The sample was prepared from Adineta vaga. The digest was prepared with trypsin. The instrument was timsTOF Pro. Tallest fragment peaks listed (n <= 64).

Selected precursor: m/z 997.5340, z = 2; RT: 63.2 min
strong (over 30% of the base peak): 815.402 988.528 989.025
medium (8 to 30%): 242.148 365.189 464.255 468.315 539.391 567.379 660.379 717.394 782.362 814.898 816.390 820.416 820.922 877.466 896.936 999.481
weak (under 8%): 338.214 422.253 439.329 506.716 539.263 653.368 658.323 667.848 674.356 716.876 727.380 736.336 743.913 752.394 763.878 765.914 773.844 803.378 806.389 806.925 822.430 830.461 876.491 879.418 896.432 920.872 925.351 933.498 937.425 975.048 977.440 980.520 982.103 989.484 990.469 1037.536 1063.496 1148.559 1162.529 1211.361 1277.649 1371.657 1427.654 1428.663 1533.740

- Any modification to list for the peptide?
  Yes, the peptide has carbamidomethylation on C9.

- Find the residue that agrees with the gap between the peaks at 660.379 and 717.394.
  Spacing 57.015 -> glycine (G), residue mass 57.021.

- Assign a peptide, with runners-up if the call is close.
  QLILVGDHC[Carbamidomethyl]QLGPVVMSK
Match probability: 0.99

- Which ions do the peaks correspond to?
  b2 242.148, b3-NH3 338.214, y3 365.189, internal LILV 439.329, y4 464.255, b4 468.315, a5 539.391, b5 567.379, y6 660.379, b12(2+) 667.848, y7 717.394, y14(2+) 763.878, b14(2+) 765.914, b15-NH3(2+) 806.925, y15(2+) 820.416, y15(2+) isotope 820.922, b8 876.491, y17(2+) 933.498, prec-H2O(2+) 988.528, prec-NH3(2+) 989.025, b11 1277.649, y13 1427.654, y13 isotope 1428.663

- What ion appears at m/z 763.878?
  The m/z 763.878 peak is y14(2+), meaning the last 14 residues (VGDHCQLGPVVMSK), charge 2+.

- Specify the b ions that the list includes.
  b2, b4, b5, b8, b11, b12 and b14.